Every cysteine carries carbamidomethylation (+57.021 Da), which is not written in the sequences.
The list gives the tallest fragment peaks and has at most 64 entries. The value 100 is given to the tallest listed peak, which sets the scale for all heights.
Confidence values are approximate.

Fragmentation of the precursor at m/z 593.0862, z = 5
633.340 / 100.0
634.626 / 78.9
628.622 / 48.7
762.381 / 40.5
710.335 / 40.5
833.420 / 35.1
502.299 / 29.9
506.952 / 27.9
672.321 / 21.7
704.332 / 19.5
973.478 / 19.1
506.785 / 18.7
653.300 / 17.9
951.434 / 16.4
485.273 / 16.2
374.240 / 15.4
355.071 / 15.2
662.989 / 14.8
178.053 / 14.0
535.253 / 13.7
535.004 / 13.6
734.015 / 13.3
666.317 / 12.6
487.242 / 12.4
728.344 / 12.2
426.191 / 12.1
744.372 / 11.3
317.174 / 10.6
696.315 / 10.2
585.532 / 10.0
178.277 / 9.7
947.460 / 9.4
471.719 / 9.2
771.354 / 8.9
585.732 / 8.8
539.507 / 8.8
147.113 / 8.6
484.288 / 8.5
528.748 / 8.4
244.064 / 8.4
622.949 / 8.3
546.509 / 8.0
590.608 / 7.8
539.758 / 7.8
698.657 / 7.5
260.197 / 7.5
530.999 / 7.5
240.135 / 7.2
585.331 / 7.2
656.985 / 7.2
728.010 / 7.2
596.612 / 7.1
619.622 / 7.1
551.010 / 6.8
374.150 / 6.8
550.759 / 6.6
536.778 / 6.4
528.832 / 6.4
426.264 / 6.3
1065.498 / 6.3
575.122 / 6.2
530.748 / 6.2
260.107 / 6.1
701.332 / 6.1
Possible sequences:
- EKEDHVNRNREHNENLNAEMQNLK, very likely, 90%
Modified residues: none; Formula: C119H193N43O44S; Theoretical neutral mass: 2960.3907 Da; Explained intensity: 50%; Bond coverage: 10 of 23; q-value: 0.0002; Species: Homo sapiens; Observed mass: 2960.395 Da
Fragment ions: y1 = 147.113 | b2-H2O = 240.135 | internal-MQ = 260.107 | y2 = 260.197 | y5++ = 317.174 | internal-MQN = 374.150 | y3 = 374.240 | y4-H2O = 484.288 | y4-NH3 = 485.273 | y4 = 502.299 | b14+++ = 596.612 | y5 = 633.340 | b15+++ = 634.626 | b16+++ = 672.321 | b17+++ = 710.335 | b18+++ = 734.015 | y6-H2O = 744.372 | y6 = 762.381 | y7 = 833.420 | y8 = 947.460 | b15++ = 951.434

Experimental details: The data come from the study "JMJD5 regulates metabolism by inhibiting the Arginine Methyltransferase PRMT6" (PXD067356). Organisms in this study: Homo sapiens and Mus musculus. Sample details: genotype: JMJD5 wild type. Peptides were produced with trypsin as the protease. The peptide ions were fragmented by HCD; the mass spectrometer was Orbitrap Fusion Lumos.